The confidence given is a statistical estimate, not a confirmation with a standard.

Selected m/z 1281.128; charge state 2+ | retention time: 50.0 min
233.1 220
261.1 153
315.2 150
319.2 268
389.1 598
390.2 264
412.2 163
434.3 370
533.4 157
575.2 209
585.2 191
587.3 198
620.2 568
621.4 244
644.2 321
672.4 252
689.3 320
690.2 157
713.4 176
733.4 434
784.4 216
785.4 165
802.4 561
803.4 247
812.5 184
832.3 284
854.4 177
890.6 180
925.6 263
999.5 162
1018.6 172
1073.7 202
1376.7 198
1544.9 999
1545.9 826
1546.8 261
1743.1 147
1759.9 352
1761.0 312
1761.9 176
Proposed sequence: PYQWNISQPASTDIQVLSVDGDK (high)
Modifications: none
Molecular formula: C113H173N29O39
Bond coverage: 13 of 22
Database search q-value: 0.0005
Organism: Ruminiclostridium cellulolyticum
Specificity: one end was not made by the enzyme
Order not fixed by the main ion series: P1-Y2, S7-Q8, P9-A10, S11-D13, I14-V16, G21-K23
Ions assigned: 1544.9 [y15], 1545.9 [y15 isotope], 389.1 [b3], 620.2 [y6], 802.4 [b6], 733.4 [y7], 434.3 [y4], 1759.9 [y17], 689.3 [b5], 1761.0 [y17 isotope], 319.2 [y3], 672.4 [b5-NH3], 803.4 [b6 isotope], 621.4 [y6 isotope], 233.1 [a2], 784.4 [b6-H2O], 575.2 [b4], 1073.7 [y10], 1376.7 [y13], 999.5 [b8-H2O], 533.4 [y5], 690.2 [b5 isotope], 261.1 [b2]

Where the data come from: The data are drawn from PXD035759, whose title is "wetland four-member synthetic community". The sample: organism: Ruminiclostridium cellulolyticum + Desulfovibrio vulgaris + Methanospirillum hungatei + Methanosaeta concilii; strain: H10 + Hildenborough + JF-1 + GP6; material: cells (quad-culture cell pellet); medium: modified VM medium with 10 g/L cellulose. Proteins were digested with trypsin. MS instrument: LTQ Orbitrap Elite | fragmentation: HCD. Fragments were measured at unit resolution, so match them within 0.5 m/z.